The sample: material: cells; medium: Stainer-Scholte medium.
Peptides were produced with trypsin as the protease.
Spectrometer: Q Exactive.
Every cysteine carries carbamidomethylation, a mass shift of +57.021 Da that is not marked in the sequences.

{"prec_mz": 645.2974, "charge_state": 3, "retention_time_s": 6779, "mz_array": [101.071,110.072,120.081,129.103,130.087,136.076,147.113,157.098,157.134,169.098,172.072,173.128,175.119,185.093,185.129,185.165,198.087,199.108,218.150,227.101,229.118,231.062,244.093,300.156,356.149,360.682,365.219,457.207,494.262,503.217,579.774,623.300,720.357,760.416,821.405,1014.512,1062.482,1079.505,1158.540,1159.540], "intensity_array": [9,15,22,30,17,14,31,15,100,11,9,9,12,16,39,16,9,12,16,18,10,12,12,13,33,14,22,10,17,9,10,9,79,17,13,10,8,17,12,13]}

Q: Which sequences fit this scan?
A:
* ALDDQGSAPSGNTPEEFAK	0.99

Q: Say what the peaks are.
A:
101.071  Imm-Q
120.081  Imm-F
129.103  y1-H2O
130.087  y1-NH3
147.113  y1
157.098  int. PS-CO
157.134  a2
169.098  int. AP
172.072  int. GN
185.093  int. PS
185.129  b2
199.108  int. TP
218.150  y2
227.101  int. PE
229.118  int. LD
231.062  int. DD
244.093  int. DQ
300.156  b3
360.682  y6²⁺
365.219  y3
457.207  int. PSGNT
494.262  y4
503.217  int. PEEF
579.774  y11-H2O²⁺
623.300  y5
720.357  y6
821.405  y7
1062.482  y10-NH3
1079.505  y10
1158.540  y11-H2O
1159.540  y11-H2O iso1

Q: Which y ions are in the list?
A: y1, y2, y3, y4, y5, y6, y7 and y10.

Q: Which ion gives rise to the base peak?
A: The signal at m/z 157.134 corresponds to a2, namely the first 2 residues (AL), charge 1+, minus CO.

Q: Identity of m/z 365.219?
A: m/z 365.219 is identified as y3, representing the last 3 residues (FAK), charge 1+.